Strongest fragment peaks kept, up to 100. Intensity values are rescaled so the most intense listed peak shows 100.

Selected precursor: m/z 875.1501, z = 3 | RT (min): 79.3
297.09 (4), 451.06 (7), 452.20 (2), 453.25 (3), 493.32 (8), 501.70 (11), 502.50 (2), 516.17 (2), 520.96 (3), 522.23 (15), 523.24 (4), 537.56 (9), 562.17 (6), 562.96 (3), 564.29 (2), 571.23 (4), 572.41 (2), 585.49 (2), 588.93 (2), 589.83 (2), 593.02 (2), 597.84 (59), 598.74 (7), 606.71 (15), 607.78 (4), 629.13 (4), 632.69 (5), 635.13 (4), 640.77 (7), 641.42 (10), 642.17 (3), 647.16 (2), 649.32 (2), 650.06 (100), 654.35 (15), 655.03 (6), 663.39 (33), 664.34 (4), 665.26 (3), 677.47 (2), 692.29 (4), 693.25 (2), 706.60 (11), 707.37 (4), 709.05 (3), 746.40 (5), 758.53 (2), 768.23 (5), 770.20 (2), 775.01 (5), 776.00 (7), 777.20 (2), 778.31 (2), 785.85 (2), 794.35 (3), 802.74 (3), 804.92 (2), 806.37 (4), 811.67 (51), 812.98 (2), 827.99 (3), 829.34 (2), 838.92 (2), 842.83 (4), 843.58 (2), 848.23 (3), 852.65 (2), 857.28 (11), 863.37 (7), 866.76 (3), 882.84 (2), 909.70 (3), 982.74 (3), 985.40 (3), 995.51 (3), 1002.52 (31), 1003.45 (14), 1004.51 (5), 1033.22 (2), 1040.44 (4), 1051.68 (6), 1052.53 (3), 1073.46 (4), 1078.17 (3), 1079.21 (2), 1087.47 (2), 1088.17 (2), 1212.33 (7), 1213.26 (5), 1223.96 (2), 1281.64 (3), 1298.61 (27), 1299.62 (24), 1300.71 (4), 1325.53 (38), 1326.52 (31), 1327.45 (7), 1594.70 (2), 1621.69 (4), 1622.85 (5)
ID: (+304.21)-TM(+15.99)NTSGQTALPQAPVNGLAK(+304.21) (0.99)
Formula: C100[13C]14H193N27[15N]4O36S | Share of listed intensity explained: 59% | Bonds covered: 9 of 19 | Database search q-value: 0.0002 | From protein: KAT8 regulatory NSL complex subunit 1 (KANSL1, Q7Z3B3) | Protein's organism: Homo sapiens | Measured neutral mass: 2622.428 Da | Residues the ladder does not order: T1-T4, S5-Q7, T8-A9, P11-Q12, P14-V15, G17-L18, A19-K20
Peak assignments:
501.70	y7^2
522.23	y2
523.24	y2 isotope
537.56	y8^2
606.71	b9^2
641.42	y10-17^2
650.06	y10^2
654.35	b10-18^2
663.39	b10^2
692.29	y4
706.60	y11^2
768.23	b4
806.37	y5
811.67	b13^2
1002.52	y7
1003.45	y7 isotope
1040.44	b7
1073.46	y8
1281.64	y10-17
1298.61	y10
1299.62	y10 isotope
1325.53	b10
1326.52	b10 isotope
1621.69	b13

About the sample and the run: This one is from Homo sapiens. Anti-FLAG M2 immunoprecipitation from THP-1 lysates, on-bead LysC/trypsin digestion, TMTpro 16-plex labelling, high-pH reversed-phase fractionation into superfractions; nanoAcquity UPLC, 50 cm EasySpray column, Orbitrap Fusion Lumos SPS-MS3. Experimental condition: strain: THP-1; material: cells, anti-FLAG immunoprecipitate; treatment: anti-FLAG pull-down; mixed bait: parental, FLAG-KANSL2, FLAG-KANSL3, FLAG-KAT8. Protein cleavage by trypsin. Recorded with CID fragmentation (instrument: Orbitrap Fusion Lumos). Fragments were measured at unit resolution, so match them within 0.5 m/z.